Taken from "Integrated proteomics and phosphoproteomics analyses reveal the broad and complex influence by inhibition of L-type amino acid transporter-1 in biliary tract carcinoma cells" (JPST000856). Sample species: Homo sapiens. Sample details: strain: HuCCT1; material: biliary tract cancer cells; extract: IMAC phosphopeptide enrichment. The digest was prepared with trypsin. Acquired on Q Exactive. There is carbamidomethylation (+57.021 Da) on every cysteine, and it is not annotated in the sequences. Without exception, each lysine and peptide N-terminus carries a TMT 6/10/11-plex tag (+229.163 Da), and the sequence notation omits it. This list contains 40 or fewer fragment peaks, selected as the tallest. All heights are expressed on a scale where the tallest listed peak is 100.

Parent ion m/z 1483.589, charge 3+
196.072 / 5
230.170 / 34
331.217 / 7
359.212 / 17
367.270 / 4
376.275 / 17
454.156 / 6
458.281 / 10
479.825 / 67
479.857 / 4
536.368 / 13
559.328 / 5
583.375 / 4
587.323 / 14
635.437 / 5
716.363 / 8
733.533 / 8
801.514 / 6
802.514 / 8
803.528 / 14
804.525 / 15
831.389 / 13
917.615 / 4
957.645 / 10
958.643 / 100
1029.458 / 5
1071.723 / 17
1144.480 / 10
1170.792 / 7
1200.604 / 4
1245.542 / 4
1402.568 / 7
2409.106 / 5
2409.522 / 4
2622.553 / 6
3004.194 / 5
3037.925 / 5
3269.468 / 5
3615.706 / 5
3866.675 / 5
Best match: EVEEDS(ph)EDEEMS(ph)EDEEDDS(ph)S(ph)GEEVVIPQKK (0.85); alternatively something unlisted (0.15)
Mods: phosphorylation on S6, phosphorylation on S12, phosphorylation on S19 and phosphorylation on S20
Molecular formula: C161[13C]12H277N36[15N]3O86P4S
Calculated monoisotopic mass: 4447.7486 Da
Explained intensity: 76%
Cleavages seen: 11 of 29
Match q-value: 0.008
From protein: Nucleolin (NCL, P19338)
Protein positions: 23-52
Species: Homo sapiens
Neutral mass: 4447.745 Da
Stretches of unproven order: S6-E23, P27-Q28
Interpreted peaks: 376.275 y1, 733.533 y2, 367.270 y2++, 958.643 y4, 479.825 y4++, 1071.723 y5, 536.368 y5++, 1170.792 y6, 635.437 y7++, 359.212 b1, 458.281 b2, 587.323 b3, 716.363 b4, 831.389 b5, 1029.458 b7-H3PO4, 1144.480 b8-H3PO4, 1402.568 b10-H3PO4, 331.217 a1, 559.328 a3, 583.375 PQK internal, 230.170 cleaved tag